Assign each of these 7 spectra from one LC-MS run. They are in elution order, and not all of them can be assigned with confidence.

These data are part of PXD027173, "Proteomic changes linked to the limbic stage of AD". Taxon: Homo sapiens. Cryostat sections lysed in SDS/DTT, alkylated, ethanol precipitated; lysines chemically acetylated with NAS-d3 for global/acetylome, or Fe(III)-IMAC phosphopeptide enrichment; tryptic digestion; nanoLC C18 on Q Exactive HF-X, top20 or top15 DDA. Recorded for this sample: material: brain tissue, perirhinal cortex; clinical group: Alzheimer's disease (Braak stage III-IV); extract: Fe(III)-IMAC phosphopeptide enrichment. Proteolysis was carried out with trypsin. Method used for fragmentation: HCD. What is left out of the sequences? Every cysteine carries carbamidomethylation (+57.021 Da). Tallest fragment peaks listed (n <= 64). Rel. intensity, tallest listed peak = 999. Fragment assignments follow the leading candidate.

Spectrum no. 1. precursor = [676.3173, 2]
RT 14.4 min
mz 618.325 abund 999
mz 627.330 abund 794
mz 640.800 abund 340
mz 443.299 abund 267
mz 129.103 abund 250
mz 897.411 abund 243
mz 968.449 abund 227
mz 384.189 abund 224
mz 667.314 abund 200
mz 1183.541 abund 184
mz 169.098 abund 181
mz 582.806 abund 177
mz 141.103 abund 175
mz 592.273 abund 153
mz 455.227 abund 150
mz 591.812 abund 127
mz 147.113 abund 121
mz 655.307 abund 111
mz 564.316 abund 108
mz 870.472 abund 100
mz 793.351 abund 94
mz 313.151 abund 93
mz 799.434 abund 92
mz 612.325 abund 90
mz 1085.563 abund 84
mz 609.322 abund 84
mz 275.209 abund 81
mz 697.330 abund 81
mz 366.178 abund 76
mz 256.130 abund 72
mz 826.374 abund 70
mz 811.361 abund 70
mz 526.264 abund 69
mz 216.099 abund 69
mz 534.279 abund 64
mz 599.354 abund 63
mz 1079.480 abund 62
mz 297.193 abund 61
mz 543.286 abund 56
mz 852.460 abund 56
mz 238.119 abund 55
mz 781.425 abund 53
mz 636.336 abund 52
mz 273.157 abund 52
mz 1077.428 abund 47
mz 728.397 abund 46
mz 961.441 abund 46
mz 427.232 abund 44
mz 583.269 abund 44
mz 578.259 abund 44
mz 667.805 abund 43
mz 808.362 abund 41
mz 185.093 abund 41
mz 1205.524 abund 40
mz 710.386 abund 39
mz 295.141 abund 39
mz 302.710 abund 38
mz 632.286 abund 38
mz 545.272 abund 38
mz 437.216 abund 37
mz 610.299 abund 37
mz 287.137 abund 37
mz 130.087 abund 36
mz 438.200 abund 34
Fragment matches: p-H3PO4^2+ at 627.330 | y12^2+ at 640.800 | y4 at 443.299 | y1-H2O at 129.103 | y8 at 897.411 | y9 at 968.449 | b4 at 384.189 | p-H2O^2+ at 667.314 | y11 at 1183.541 | b2 at 169.098 | a2 at 141.103 | y11^2+ at 592.273 | b5 at 455.227 | y12-H3PO4^2+ at 591.812 | y1 at 147.113 | b7 at 655.307 | y9-H3PO4 at 870.472 | int(PSQ) at 313.151 | y8-H3PO4 at 799.434 | y11-H3PO4 at 1085.563 | y2 at 275.209 | y6 at 697.330 | b4-H2O at 366.178 | b3 at 256.130 | y7 at 826.374 | b9-H3PO4 at 811.361 | b6 at 526.264 | int(SQ) at 216.099 | y6-H3PO4 at 599.354 | y10-NH3 at 1079.480 | int(PAK) at 297.193 | y11-H3PO4^2+ at 543.286 | b3-H2O at 238.119 | b11 at 1077.428 | y7-H3PO4 at 728.397 | a5 at 427.232 | y11-H2O^2+ at 583.269 | p-NH3^2+ at 667.805 | y7-H2O at 808.362 | int(PS) at 185.093 | b12 at 1205.524 | int(PSQ-H2O) at 295.141 | y12-NH3^2+ at 632.286 | b5-H2O at 437.216 | y5 at 610.299 | int(SQA) at 287.137 | y1-NH3 at 130.087 | b5-NH3 at 438.200
Call: APSQAAESS(+79.97)PAKK 0.98

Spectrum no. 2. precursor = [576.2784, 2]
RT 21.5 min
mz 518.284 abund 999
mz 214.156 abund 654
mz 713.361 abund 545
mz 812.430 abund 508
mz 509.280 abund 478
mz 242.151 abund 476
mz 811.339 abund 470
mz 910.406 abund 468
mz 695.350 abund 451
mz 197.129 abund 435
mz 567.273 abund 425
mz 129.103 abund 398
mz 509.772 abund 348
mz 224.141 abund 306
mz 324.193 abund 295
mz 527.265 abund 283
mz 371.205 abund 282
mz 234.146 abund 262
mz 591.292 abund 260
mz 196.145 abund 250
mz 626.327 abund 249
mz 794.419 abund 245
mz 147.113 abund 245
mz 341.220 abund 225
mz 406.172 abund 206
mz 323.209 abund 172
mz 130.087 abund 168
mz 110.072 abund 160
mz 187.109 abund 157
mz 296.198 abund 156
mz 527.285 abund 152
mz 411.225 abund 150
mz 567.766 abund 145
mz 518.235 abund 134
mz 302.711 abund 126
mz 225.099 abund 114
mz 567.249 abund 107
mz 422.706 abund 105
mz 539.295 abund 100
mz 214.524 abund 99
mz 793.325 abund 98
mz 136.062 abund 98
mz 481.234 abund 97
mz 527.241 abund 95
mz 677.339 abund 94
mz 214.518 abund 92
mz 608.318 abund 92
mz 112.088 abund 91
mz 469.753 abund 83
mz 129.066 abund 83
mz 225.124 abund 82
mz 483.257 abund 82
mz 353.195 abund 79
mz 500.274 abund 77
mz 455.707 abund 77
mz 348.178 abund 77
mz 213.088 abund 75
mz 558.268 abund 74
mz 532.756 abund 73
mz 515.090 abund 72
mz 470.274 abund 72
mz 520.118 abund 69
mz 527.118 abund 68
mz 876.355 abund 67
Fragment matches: a2 at 214.156 | y7-H3PO4 at 713.361 | y8-H3PO4 at 812.430 | b2 at 242.151 | y7 at 811.339 | y8 at 910.406 | p-H2O^2+ at 567.273 | y1-H2O at 129.103 | b2-H2O at 224.141 | b3-NH3 at 324.193 | y3 at 371.205 | y2 at 234.146 | y6-H3PO4 at 626.327 | y1 at 147.113 | b3 at 341.220 | y7^2+ at 406.172 | b3-H2O at 323.209 | y1-NH3 at 130.087 | imm(H) at 110.072 | int(VS) at 187.109 | p-H3PO4^2+ at 527.285 | b4-NH3 at 411.225 | p-NH3^2+ at 567.766 | int(HS) at 225.099 | y5-H3PO4 at 539.295 | y7-H2O at 793.325 | b2-NH3 at 225.124 | y3-H2O at 353.195 | y8^2+ at 455.707 | y4 at 470.274
Call: QLVSSS(+79.97)VHSK 0.90; QLVSS(+79.97)SVHSK 0.05
Same sequence; the site is what is uncertain.

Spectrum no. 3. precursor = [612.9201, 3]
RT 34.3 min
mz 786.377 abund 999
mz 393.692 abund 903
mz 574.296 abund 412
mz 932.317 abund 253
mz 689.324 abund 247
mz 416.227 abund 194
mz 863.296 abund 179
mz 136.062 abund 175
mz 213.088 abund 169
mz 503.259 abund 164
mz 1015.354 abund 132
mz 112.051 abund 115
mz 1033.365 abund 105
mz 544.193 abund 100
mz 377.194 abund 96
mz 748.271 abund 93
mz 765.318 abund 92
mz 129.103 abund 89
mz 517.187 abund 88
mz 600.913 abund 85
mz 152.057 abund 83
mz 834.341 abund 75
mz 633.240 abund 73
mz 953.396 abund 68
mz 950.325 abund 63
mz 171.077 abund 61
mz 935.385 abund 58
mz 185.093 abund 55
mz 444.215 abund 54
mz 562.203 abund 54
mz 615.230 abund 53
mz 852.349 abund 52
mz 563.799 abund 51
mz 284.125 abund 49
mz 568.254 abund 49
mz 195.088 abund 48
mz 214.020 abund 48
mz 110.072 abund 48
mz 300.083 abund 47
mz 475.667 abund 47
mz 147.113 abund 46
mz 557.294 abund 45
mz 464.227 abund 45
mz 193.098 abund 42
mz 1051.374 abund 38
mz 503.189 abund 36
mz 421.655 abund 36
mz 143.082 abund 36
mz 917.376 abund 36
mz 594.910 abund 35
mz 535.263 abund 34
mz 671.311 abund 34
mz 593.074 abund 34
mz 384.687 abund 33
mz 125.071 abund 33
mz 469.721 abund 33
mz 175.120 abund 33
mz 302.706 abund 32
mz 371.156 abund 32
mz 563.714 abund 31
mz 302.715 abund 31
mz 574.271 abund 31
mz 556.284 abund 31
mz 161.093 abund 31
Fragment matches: y8 at 786.377 | y8^2+ at 393.692 | y6 at 574.296 | b9-H2O at 932.317 | y7 at 689.324 | y4 at 416.227 | b8 at 863.296 | int(PD) at 213.088 | y5 at 503.259 | b10-H2O at 1033.365 | b5-H2O at 544.193 | b4-H3PO4 at 377.194 | b7 at 748.271 | b8-H3PO4 at 765.318 | b10-H2O^2+ at 517.187 | b6 at 633.240 | b10-H3PO4 at 953.396 | b9 at 950.325 | int(SP) at 185.093 | y9^2+ at 444.215 | b5 at 562.203 | b6-H2O at 615.230 | b9-H3PO4 at 852.349 | int(PDA) at 284.125 | b2 at 195.088 | imm(H) at 110.072 | b9^2+ at 475.667 | b5-H3PO4 at 464.227 | b10 at 1051.374 | b6-H3PO4 at 535.263 | y7-H2O at 671.311 | y8-H2O^2+ at 384.687 | y1 at 175.120 | int(PDAS) at 371.156 | y6-H2O at 556.284
Call: HGS(+79.97)LSADDSTPDASPGSR 0.95

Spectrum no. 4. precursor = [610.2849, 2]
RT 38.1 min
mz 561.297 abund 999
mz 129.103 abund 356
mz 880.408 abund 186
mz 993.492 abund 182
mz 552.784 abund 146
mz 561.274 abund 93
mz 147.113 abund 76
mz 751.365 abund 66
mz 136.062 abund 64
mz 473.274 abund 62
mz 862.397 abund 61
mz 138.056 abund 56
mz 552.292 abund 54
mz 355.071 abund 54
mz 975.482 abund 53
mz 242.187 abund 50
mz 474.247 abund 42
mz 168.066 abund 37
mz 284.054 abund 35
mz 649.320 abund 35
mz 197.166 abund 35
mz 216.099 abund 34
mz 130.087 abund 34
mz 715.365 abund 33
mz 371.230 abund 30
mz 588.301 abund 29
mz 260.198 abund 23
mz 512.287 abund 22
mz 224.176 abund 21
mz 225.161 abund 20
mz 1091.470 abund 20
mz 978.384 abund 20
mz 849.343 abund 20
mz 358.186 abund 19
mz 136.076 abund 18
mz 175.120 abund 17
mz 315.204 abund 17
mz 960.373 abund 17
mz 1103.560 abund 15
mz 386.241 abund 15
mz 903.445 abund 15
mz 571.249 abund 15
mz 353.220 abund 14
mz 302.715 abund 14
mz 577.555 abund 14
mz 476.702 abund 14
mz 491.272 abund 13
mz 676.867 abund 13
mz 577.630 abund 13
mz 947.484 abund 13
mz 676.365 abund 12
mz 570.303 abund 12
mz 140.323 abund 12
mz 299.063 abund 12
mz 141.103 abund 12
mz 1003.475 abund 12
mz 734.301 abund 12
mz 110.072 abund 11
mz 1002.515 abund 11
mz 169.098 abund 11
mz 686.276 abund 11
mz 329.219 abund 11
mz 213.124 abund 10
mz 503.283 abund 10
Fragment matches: p-H3PO4^2+ at 561.297 | y1-H2O at 129.103 | y8-H3PO4 at 880.408 | y9-H3PO4 at 993.492 | y1 at 147.113 | y7-H3PO4 at 751.365 | y5-H3PO4 at 473.274 | b8-H3PO4 at 862.397 | b9-H3PO4 at 975.482 | b2 at 242.187 | b5 at 649.320 | y1-NH3 at 130.087 | b3 at 371.230 | y6-H3PO4 at 588.301 | y2 at 260.198 | b2-H2O at 224.176 | b2-NH3 at 225.161 | y9 at 1091.470 | y8 at 978.384 | y7 at 849.343 | imm(Y) at 136.076 | b8 at 960.373 | y4-H3PO4 at 386.241 | y5 at 571.249 | b3-H2O at 353.220 | y6 at 686.276 | y3-H3PO4 at 329.219
Call: KLEYDSGS(+79.97)LK 0.85; KLEYDS(+79.97)GSLK 0.15
Same sequence; the site is what is uncertain.

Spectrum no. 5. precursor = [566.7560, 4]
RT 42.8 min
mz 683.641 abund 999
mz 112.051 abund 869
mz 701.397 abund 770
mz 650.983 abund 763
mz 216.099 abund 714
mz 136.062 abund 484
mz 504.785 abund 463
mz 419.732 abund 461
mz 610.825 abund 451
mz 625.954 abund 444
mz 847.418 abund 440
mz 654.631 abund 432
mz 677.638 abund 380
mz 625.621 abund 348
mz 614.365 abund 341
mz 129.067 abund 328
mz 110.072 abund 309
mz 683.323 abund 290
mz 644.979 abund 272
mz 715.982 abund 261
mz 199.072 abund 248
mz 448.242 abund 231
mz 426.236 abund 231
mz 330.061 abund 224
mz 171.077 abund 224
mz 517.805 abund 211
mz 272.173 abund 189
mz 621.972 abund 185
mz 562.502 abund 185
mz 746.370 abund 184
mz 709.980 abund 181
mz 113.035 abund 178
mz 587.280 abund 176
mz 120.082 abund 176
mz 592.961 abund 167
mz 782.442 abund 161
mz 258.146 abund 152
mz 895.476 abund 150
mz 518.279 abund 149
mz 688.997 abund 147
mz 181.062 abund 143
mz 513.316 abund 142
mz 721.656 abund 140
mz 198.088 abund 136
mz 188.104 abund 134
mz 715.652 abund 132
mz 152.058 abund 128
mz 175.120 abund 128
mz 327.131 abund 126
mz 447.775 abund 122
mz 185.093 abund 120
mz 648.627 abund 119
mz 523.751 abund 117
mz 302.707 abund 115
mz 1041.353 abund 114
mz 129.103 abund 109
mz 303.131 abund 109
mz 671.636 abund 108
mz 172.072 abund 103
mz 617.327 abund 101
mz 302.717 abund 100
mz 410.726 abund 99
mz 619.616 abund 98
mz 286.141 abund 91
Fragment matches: y18^3+ at 683.641 | y6 at 701.397 | b2 at 216.099 | y9^2+ at 504.785 | y7^2+ at 419.732 | y11^2+ at 610.825 | y16^3+ 13C at 625.954 | y17^3+ at 654.631 | y16^3+ at 625.621 | y5 at 614.365 | imm(H) at 110.072 | b2-NH3 at 199.072 | y8^2+ at 448.242 | y2 at 272.173 | p-NH3^4+ at 562.502 | y15^3+ at 587.280 | y8 at 895.476 | y4 at 513.316 | y19^3+ at 721.656 | b2-H2O at 198.088 | a2 at 188.104 | y1 at 175.120 | b3 at 303.131 | y7-H2O^2+ at 410.726 | int(DLG) at 286.141
Call: TNSSDSERS(+79.97)PDLGHSTQIPR 0.45; TNSS(+79.97)DSERSPDLGHSTQIPR 0.30; TNSSDS(+79.97)ERSPDLGHSTQIPR 0.25
Same sequence; the site is what is uncertain.

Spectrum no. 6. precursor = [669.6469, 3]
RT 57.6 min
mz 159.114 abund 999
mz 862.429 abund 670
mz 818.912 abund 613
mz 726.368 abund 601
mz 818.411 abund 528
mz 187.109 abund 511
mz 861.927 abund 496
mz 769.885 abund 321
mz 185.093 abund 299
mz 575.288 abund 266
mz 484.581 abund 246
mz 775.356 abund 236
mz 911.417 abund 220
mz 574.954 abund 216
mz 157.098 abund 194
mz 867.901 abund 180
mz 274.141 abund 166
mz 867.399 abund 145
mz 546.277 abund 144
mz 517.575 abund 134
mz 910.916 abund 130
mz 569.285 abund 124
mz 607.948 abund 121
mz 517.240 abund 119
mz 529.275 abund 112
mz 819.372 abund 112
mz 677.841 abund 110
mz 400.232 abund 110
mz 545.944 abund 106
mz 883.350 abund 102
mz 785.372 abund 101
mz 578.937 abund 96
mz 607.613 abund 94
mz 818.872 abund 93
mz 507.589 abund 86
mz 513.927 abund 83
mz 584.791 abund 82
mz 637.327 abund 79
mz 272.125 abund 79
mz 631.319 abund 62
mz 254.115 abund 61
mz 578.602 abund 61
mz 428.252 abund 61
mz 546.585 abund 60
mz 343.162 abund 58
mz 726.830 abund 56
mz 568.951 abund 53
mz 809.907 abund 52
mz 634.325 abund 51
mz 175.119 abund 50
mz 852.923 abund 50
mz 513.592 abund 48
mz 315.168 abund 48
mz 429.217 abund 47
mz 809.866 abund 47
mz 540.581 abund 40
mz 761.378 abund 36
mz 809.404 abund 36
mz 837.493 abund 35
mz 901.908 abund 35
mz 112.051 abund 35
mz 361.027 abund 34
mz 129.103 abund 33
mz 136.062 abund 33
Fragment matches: a2 at 159.114 | y16-H3PO4^2+ 13C at 862.429 | y15-H3PO4^2+ 13C at 818.912 | y13-H3PO4^2+ at 726.368 | y15-H3PO4^2+ at 818.411 | b2 at 187.109 | y16-H3PO4^2+ at 861.927 | y14-H3PO4^2+ at 769.885 | int(SP) at 185.093 | y13^2+ at 775.356 | y16^2+ 13C at 911.417 | int(SP-CO) at 157.098 | y15^2+ 13C at 867.901 | b3 at 274.141 | y15^2+ at 867.399 | y16^2+ at 910.916 | y16^3+ 13C at 607.948 | y4 at 529.275 | y14^2+ 13C at 819.372 | y12-H3PO4^2+ at 677.841 | y3 at 400.232 | y15^3+ 13C at 578.937 | y16^3+ at 607.613 | y14^2+ at 818.872 | y10-H3PO4^2+ at 584.791 | int(SPS) at 272.125 | int(SPS-H2O) at 254.115 | y15^3+ at 578.602 | y12^2+ at 726.830 | y11-H3PO4^2+ at 634.325 | y1 at 175.119 | y7^2+ at 429.217 | y14-H2O^2+ at 809.866 | y16-H2O^2+ at 901.908
Call: SVSPSPSVLS(+79.97)EGRDEPQR 0.98

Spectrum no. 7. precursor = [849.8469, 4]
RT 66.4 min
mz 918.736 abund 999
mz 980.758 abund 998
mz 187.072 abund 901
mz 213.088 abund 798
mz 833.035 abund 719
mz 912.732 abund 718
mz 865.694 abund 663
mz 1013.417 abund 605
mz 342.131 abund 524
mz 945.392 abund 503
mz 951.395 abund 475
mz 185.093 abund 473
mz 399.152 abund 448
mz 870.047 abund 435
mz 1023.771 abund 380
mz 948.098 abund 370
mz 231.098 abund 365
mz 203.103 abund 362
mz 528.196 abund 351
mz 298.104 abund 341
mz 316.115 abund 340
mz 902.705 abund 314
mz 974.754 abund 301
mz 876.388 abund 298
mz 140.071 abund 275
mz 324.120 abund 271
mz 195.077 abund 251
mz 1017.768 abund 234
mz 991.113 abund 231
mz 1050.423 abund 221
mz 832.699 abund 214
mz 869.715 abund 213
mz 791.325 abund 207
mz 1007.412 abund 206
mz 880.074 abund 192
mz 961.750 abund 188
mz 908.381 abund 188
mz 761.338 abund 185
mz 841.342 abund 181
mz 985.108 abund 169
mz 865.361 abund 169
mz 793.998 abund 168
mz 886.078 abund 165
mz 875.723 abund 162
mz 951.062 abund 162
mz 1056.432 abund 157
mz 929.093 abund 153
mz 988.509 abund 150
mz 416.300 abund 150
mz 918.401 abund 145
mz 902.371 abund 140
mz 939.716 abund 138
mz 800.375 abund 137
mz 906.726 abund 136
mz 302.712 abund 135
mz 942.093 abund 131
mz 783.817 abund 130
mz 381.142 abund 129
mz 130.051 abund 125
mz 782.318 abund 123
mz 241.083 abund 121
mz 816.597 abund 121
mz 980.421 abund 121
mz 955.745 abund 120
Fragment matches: b2-H2O at 213.088 | b3-H2O at 342.131 | y23^3+ 13C at 951.395 | b4-H2O at 399.152 | b2 at 231.098 | a2 at 203.103 | b5-H2O at 528.196 | b18-H3PO4^2+ at 1050.423 | y21^3+ at 865.361 | y23^3+ at 951.062 | y9-H3PO4 at 988.509 | y3 at 416.300
Call: ETEGEEQSQYMHVGS(+79.97)CQHLS(+79.97)SSAEELRK 0.10; ETEGEEQS(+79.97)QYMHVGSCQHLS(+79.97)SSAEELRK 0.10; ETEGEEQSQYMHVGS(+79.97)CQHLSS(+79.97)SAEELRK 0.05; ETEGEEQS(+79.97)QYMHVGSCQHLSS(+79.97)SAEELRK 0.05
Same sequence; the site is what is uncertain.